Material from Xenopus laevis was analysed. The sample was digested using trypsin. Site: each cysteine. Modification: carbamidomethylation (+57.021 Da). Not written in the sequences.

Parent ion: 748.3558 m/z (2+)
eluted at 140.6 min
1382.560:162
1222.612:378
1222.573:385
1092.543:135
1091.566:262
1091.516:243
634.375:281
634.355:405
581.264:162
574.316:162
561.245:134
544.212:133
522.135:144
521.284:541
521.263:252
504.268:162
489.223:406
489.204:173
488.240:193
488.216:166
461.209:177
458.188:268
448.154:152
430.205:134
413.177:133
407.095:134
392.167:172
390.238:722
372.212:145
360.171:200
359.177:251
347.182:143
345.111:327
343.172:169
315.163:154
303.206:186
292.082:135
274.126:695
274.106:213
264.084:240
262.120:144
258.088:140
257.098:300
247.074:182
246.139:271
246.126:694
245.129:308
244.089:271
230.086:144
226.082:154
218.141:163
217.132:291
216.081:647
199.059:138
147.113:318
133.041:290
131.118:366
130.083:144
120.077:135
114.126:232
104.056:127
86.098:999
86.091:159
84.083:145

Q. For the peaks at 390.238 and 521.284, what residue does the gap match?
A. The interval measures 131.046 and matches methionine (M), residue mass 131.040.

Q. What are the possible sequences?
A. ICMDDNILMSGVK
Chance of being right: 99%
Alternative assignments: nothing close

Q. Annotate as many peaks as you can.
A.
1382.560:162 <y12>
1222.612:378 <unknown>
1222.573:385 <y11>
1092.543:135 <unknown>
1091.566:262 <unknown>
1091.516:243 <y10>
634.375:281 <unknown>
634.355:405 <y6>
581.264:162 <unknown>
574.316:162 <unknown>
561.245:134 <unknown>
544.212:133 <unknown>
522.135:144 <int CMDD>
521.284:541 <y5>
521.263:252 <unknown>
504.268:162 <y5-NH3>
489.223:406 <unknown>
489.204:173 <unknown>
488.240:193 <unknown>
488.216:166 <unknown>
461.209:177 <unknown>
458.188:268 <int DDNI>
448.154:152 <unknown>
430.205:134 <unknown>
413.177:133 <unknown>
407.095:134 <unknown>
392.167:172 <unknown>
390.238:722 <y4>
372.212:145 <y4-H2O>
360.171:200 <unknown>
359.177:251 <unknown>
347.182:143 <unknown>
345.111:327 <unknown>
343.172:169 <unknown>
315.163:154 <unknown>
303.206:186 <y3>
292.082:135 <unknown>
274.126:695 <b2>
274.106:213 <unknown>
264.084:240 <unknown>
262.120:144 <unknown>
258.088:140 <unknown>
257.098:300 <unknown>
247.074:182 <unknown>
246.139:271 <unknown>
246.126:694 <a2>
245.129:308 <unknown>
244.089:271 <unknown>
230.086:144 <unknown>
226.082:154 <unknown>
218.141:163 <unknown>
217.132:291 <unknown>
216.081:647 <unknown>
199.059:138 <unknown>
147.113:318 <y1>
133.041:290 <imm(C(cam))>
131.118:366 <unknown>
130.083:144 <y1-NH3>
120.077:135 <unknown>
114.126:232 <unknown>
104.056:127 <unknown>
86.098:999 <imm(L/I)>
86.091:159 <unknown>
84.083:145 <imm(K-NH3)>

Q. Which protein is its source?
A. protein FAM3C-like isoform X1 (fam3c.S, A0A1L8GU35), residues 86 to 98.